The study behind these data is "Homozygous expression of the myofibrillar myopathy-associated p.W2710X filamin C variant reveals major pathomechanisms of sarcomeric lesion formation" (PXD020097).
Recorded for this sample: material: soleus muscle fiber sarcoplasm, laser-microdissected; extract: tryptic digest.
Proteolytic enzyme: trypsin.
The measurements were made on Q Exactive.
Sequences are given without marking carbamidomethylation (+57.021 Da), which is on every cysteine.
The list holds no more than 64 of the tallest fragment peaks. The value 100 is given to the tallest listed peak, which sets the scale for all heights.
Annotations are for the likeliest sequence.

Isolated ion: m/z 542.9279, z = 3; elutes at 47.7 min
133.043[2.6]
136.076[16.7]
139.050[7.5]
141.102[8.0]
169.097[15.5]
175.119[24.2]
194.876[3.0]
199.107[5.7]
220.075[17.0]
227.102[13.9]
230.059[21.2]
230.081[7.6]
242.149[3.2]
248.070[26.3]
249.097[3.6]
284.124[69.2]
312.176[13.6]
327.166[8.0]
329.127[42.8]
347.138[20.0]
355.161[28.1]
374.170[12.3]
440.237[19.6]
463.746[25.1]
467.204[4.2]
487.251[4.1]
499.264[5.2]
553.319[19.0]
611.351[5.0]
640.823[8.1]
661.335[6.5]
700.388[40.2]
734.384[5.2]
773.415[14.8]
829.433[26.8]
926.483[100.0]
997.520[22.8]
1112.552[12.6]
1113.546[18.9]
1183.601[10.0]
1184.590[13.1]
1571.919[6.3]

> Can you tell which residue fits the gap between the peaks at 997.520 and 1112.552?
A difference of 115.032 is observed; it matches aspartate (D), residue mass 115.027.

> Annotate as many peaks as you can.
[(175.119, "y1"), (312.176, "y2"), (440.237, "y3"), (553.319, "y4"), (700.388, "y5"), (829.433, "y6"), (926.483, "y7"), (463.746, "y7²⁺"), (997.520, "y8"), (499.264, "y8²⁺"), (1112.552, "y9"), (640.823, "y11²⁺"), (248.070, "b2"), (347.138, "b3"), (230.059, "b2-H2O"), (329.127, "b3-H2O"), (133.043, "a1"), (220.075, "a2"), (141.102, "internal PA-CO"), (169.097, "internal PA"), (199.107, "internal PE-CO"), (227.102, "internal PE"), (242.149, "internal IQ"), (284.124, "internal PAD"), (355.161, "internal PADA"), (374.170, "internal PEF"), (487.251, "internal PEFI")]

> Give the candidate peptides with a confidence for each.
CSVPADAPEFIQHR (confident)

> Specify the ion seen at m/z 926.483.
The signal at m/z 926.483 corresponds to y7, namely the last 7 residues (PEFIQHR), charge 1+.

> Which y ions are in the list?
y1, y2, y3, y4, y5, y6, y7, y8, y9 and y11.

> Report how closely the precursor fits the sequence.
The mass error is -0.1 ppm, as the calculated m/z is 542.9280.

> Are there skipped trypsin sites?
None.